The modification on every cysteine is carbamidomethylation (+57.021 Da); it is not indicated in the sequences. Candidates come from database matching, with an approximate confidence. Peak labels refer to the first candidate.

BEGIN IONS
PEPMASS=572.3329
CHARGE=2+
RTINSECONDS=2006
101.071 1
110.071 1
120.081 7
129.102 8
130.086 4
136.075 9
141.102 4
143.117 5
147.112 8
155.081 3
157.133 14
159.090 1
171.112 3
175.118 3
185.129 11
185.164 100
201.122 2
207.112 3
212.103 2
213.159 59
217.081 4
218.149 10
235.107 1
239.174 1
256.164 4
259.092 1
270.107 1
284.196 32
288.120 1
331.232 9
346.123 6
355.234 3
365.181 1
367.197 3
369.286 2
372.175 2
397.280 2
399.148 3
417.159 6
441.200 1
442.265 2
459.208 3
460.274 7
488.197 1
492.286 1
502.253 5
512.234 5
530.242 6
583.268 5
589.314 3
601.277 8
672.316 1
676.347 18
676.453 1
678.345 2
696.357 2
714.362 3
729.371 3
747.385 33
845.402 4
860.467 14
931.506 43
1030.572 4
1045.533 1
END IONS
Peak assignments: y1 147.112; y2 218.149; y3 331.232; y4 460.274; y5 589.314; y6 676.347; y7 747.385; y8 860.467; y9 931.506; y10 1030.572; b2 213.159; b3 284.196; b4 397.280; y1-H2O 129.102; y1-NH3 130.086; y2-NH3 201.122; y4-H2O 442.265; y7-H2O 729.371; a2 185.164; a4 369.286; internal-VA-CO 143.117; internal-AL-CO 157.133; internal-VA 171.112; internal-AL 185.129; internal-SE 217.081; internal-ALA 256.164; internal-EE 259.092; internal-ASE-H2O 270.107; internal-ASE 288.120; internal-SEE 346.123; internal-VALA 355.234; internal-EEL 372.175; internal-ASEE 417.159; internal-SEEL 459.208
Call: LVALASEELAK
Estimated confidence: 99%
Chemical formula: C51H90N12O17
Intensity explained: 82%
Order taken from the database: none

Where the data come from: The sample is from Homo sapiens. Recorded for this sample: run type: fraction series; strain: HCCLM3; material: cells; health: hepatocellular carcinoma; method: Q Exactive, data-dependent LC-MS/MS. The experiment used HCD for fragmentation.